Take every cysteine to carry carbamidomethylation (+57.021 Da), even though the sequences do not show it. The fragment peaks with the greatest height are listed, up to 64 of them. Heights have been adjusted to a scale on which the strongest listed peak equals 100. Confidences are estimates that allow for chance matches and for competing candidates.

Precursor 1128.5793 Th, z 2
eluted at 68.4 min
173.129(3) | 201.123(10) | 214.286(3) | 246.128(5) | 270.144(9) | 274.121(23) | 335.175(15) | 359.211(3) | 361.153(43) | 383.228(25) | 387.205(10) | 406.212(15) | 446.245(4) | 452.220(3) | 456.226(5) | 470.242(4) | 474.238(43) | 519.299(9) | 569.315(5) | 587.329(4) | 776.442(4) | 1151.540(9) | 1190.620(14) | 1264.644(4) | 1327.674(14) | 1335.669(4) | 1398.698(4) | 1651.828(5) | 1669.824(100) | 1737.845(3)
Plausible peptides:
  TVCLIPSSAHGTNAASAVLAGMK (0.99)
Modified residues: only the fixed ones
Precursor error: +1.7 ppm
Intensity explained: 84%
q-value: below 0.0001
Precursor neutral mass: 2255.144 Da
Marked peaks:
173.129	a2
201.123	b2
246.128	CL-CO internal
274.121	CL internal
335.175	y3
361.153	b3
387.205	CLI internal
406.212	y4
446.245	a4
456.226	b4-H2O
474.238	b4
519.299	y5
569.315	b5-H2O
587.329	b5
776.442	y8
1190.620	y13
1327.674	y14
1398.698	y15
1651.828	y18-H2O
1669.824	y18
1737.845	b18

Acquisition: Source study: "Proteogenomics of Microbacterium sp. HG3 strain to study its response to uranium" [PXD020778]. The sample derives from Microbacterium sp. Experimental condition: strain: HG3. Cleaved with trypsin. MS/MS acquired on Q Exactive HF.